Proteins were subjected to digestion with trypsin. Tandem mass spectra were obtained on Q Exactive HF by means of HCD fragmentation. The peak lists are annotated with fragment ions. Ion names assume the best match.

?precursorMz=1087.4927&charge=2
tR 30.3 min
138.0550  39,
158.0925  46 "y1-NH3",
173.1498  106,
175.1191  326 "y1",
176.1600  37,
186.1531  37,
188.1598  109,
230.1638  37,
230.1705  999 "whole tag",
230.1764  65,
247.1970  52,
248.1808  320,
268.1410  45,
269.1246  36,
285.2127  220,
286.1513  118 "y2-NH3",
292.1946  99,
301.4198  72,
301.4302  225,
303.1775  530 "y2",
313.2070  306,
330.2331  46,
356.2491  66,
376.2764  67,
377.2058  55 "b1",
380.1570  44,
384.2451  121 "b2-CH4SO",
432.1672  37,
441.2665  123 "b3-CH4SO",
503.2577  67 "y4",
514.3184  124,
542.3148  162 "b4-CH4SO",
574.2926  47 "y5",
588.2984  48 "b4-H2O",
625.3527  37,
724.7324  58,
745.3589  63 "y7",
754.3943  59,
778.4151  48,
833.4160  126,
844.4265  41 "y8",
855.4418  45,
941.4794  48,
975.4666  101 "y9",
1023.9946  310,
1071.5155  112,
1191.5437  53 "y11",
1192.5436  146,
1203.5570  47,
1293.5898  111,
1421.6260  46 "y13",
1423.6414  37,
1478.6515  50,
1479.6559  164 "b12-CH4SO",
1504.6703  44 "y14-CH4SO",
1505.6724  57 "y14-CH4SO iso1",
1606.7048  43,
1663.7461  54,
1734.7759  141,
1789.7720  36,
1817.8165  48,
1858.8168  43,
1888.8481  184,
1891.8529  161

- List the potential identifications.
  #1 [TMT6plex]-M[Oxidation]AGTM[Oxidation]ETSEMVNGAAEQR - 99%

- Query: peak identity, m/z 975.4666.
  What appears at m/z 975.4666 is y9, namely the last 9 residues (MVNGAAEQR), charge 1+.

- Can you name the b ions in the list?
  b1.

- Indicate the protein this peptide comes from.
  Spectrin beta chain, non-erythrocytic 1 (Sptbn1, Q62261), residues 2140 to 2157.

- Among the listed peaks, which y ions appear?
  y1, y2, y4, y5, y7, y8, y9, y11 and y13.